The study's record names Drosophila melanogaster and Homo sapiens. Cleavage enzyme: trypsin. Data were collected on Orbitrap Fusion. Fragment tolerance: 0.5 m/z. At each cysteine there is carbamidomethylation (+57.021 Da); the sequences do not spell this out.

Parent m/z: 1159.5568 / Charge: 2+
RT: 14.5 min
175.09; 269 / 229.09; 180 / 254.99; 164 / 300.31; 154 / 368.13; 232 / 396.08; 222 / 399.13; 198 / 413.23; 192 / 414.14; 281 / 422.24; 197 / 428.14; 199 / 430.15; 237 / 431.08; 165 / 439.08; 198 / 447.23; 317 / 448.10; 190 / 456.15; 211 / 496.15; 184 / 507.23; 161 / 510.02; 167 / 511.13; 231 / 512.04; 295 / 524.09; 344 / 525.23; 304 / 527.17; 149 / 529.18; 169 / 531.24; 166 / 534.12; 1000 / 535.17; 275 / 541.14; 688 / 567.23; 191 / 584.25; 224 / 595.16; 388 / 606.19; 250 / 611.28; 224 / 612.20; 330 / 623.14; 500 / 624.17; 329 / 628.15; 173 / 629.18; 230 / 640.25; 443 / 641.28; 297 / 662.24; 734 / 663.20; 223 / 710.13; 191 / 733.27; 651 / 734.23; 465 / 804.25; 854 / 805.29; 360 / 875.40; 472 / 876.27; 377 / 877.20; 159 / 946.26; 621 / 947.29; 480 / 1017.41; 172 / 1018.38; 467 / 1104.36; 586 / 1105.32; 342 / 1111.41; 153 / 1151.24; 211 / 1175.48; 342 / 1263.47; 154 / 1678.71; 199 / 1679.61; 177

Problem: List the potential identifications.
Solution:
- LAGGNQVGGGGSTSASAAAAAQSSANR, 0.99

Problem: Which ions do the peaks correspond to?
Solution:
175.09  y1
447.23  y4
534.12  y5
662.24  y6
733.27  y7
804.25  y8
875.40  y9
946.26  y10
1017.41  y11
1104.36  y12
1175.48  y13
1678.71  y20
413.23  b5
541.14  b6
640.25  b7
430.15  y4-NH3
396.08  b5-NH3
524.09  b6-NH3
623.14  b7-NH3
612.20  a7
535.17  y5 isotope
663.20  y6 isotope
805.29  y8 isotope
947.29  y10 isotope
1105.32  y12 isotope
1679.61  y20 isotope

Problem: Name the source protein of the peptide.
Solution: Zinc finger protein hangover (hang, Q9VXG1, Drosophila melanogaster), residues 729 to 755.